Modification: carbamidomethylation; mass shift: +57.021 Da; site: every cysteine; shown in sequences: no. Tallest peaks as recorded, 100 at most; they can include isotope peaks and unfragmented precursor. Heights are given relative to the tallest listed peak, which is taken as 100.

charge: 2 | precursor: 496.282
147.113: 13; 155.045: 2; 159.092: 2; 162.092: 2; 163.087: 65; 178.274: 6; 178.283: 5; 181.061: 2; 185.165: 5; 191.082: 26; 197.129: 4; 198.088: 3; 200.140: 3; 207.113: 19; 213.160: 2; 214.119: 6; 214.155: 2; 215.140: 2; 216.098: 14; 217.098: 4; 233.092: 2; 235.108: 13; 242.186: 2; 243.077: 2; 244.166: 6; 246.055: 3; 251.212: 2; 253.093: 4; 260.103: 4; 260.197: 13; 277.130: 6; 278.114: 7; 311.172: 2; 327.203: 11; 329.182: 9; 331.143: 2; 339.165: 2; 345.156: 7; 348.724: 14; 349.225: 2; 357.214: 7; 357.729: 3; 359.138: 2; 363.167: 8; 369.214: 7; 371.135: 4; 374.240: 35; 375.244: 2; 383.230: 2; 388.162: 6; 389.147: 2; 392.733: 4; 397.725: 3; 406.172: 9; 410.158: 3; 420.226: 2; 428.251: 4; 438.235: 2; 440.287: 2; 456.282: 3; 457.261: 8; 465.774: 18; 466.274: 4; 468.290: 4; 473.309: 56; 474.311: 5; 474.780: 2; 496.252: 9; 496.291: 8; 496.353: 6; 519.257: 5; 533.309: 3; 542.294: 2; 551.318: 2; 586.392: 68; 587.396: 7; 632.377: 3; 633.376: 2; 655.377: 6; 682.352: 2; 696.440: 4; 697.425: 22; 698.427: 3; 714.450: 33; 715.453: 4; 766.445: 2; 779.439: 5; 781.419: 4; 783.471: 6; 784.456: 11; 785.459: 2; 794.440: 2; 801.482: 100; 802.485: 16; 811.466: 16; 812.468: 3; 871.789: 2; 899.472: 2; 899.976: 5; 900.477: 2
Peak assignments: 147.113 y(1) +K | 260.197 y(2) +L | 374.240 y(3) +N | 473.309 y(4) +V | 586.392 y(5) +I | 714.450 y(6) +Q | 357.729 y(6) 2+ | 801.482 y(7) +S | 191.082 b(1) +(+43.01)-F | 278.114 b(2) +S | 406.172 b(3) +Q | 519.257 b(4) +I | 242.186 y(2)-H2O | 357.214 y(3)-NH3 | 456.282 y(4)-NH3 | 697.425 y(6)-NH3 | 783.471 y(7)-H2O | 784.456 y(7)-NH3 | 392.733 y(7)-NH3 2+ | 260.103 b(2)-H2O | 388.162 b(3)-H2O | 389.147 b(3)-NH3 | 163.087 a(1) | 185.165 internal-IV-CO | 198.088 internal-SQ-H2O | 213.160 internal-IV | 214.119 internal-VN | 216.098 internal-SQ | 311.172 internal-SQI-H2O | 327.203 internal-IVN | 329.182 internal-SQI | 428.251 internal-SQIV | 440.287 internal-IVNL | 375.244 y(3) iso1 | 474.311 y(4) iso1 | 587.396 y(5) iso1 | 698.427 y(6)-NH3 iso1 | 715.453 y(6) iso1 | 785.459 y(7)-NH3 iso1 | 802.485 y(7) iso1
Best candidate: (+43.01)-FSQIVNLK (prob. 90%)
Formula: C45H74N12O13; Monoisotopic mass: 990.5498 Da; Intensity explained: 68%; Bond coverage: 7 of 7; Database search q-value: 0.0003; Order not shown by the fragments: none

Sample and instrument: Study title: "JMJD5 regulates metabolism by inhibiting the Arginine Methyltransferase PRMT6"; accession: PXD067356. Species in the dataset: Homo sapiens and Mus musculus. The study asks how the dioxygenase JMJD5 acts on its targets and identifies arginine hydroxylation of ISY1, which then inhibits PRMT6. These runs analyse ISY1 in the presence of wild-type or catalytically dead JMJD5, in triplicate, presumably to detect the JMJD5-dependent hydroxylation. Sample conditions: genotype: JMJD5 catalytically dead mutant. The protease here was trypsin. Which instrument and fragmentation? Orbitrap Fusion Lumos and HCD.